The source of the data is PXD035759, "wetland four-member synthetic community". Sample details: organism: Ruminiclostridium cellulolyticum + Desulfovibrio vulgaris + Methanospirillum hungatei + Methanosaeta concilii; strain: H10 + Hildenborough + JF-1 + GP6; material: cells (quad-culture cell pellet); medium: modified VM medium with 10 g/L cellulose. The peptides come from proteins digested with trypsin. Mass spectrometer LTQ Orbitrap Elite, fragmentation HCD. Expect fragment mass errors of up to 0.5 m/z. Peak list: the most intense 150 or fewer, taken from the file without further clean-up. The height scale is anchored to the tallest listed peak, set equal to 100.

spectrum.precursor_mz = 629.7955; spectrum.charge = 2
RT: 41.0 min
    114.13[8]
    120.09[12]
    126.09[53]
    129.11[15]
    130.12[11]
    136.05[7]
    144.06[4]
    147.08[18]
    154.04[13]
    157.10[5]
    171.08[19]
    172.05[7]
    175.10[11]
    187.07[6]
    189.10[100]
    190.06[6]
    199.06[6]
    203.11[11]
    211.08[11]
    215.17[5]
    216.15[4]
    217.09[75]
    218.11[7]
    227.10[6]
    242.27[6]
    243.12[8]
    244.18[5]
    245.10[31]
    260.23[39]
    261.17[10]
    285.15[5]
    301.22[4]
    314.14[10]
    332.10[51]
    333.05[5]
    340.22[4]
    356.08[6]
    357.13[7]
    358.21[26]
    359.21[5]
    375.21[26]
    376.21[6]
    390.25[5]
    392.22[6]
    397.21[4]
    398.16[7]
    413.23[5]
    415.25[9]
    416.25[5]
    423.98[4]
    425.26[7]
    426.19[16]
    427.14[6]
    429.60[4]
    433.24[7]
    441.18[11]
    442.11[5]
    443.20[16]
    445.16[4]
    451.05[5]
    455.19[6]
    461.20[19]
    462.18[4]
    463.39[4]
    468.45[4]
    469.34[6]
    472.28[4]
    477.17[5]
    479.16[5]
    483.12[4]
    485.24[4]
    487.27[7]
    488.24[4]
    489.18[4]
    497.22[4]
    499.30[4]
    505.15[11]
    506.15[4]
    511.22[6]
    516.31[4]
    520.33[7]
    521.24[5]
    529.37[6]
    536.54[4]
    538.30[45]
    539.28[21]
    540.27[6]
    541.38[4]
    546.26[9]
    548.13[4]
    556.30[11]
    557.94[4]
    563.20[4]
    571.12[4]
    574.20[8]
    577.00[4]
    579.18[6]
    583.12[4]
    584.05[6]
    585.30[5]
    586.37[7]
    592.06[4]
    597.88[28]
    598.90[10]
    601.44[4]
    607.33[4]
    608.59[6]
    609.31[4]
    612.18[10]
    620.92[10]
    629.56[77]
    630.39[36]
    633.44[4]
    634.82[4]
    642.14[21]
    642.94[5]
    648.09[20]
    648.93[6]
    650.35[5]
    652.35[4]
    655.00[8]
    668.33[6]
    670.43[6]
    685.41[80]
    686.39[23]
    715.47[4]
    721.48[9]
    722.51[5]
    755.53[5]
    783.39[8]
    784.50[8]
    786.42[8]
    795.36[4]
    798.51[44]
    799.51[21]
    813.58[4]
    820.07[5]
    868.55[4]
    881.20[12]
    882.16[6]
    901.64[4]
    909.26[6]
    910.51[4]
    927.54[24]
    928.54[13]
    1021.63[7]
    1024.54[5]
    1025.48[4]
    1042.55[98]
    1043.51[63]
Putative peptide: SEDELFYDLK
Confidence in the match: 99%
Mods: none | Share of listed intensity explained: 51% | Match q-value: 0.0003 | Source protein: Phenylalanine--tRNA ligase beta subunit (pheT, B8I1X1) | Residues: 606-615 | Neutral mass: 1257.576 Da
Ions assigned: 120.09 imm F, 129.11 y1-H2O, 136.05 imm Y, 147.08 y1, 189.10 a2, 199.06 b2-H2O, 217.09 b2, 242.27 y2-H2O, 260.23 y2, 314.14 b3-H2O, 332.10 b3, 358.21 y3-NH3, 359.21 y3-NH3 M+1, 375.21 y3, 376.21 y3 M+1, 443.20 b4-H2O, 461.20 b4, 462.18 b4 M+1, 520.33 y4-H2O, 538.30 y4, 539.28 y4 M+1, 546.26 a5, 556.30 b5-H2O, 574.20 b5, 620.92 precursor-H2O 2+, 668.33 y5-NH3, 685.41 y5, 686.39 y5 M+1, 721.48 b6, 722.51 b6 M+1, 798.51 y6, 799.51 y6 M+1, 927.54 y7, 928.54 y7 M+1, 1024.54 y8-H2O, 1042.55 y8, 1043.51 y8 M+1